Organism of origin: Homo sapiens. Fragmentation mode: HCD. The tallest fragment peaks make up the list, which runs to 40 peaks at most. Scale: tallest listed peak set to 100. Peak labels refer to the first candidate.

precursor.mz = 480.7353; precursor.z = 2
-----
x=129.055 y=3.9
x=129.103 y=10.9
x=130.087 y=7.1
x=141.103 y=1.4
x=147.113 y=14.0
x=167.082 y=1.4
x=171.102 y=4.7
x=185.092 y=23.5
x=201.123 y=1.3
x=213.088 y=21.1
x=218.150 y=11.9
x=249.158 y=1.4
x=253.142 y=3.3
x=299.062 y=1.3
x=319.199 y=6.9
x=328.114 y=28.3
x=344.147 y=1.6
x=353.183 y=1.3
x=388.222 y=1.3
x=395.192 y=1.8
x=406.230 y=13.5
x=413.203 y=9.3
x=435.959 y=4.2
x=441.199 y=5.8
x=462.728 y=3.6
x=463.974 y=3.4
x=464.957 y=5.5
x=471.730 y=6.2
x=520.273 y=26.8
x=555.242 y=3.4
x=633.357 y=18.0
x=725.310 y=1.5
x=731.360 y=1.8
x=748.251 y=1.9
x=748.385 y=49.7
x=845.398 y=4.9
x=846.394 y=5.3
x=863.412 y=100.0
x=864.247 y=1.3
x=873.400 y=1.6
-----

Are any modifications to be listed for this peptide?
Negative.

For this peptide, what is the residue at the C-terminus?
K = lysine.

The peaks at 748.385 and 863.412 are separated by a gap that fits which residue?
The match is aspartate (D): gap 115.027, residue mass 115.027.

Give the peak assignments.
y1 +K (147.113) | y2 +A (218.150) | y3 +T (319.199) | y4 +S (406.230) | y5 +N (520.273) | y6 +I (633.357) | y7 +D (748.385) | y8 +D (863.412) | b2 +PD (213.088) | b3 +D (328.114) | b4 +I (441.199) | b5 +N (555.242) | y1-H2O (129.103) | y1-NH3 (130.087) | y2-NH3 (201.123) | y4-H2O (388.222) | y7-NH3 (731.360) | y8-H2O (845.398) | b7-H2O (725.310) | a2 (185.092) | a4 (413.203) | parent-H2O^2+ (471.730) | int(DDI) (344.147) | y8-H2O M+1 (846.394)

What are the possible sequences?
PDDINSTAK
Confidence: firm
Other possibilities: n/a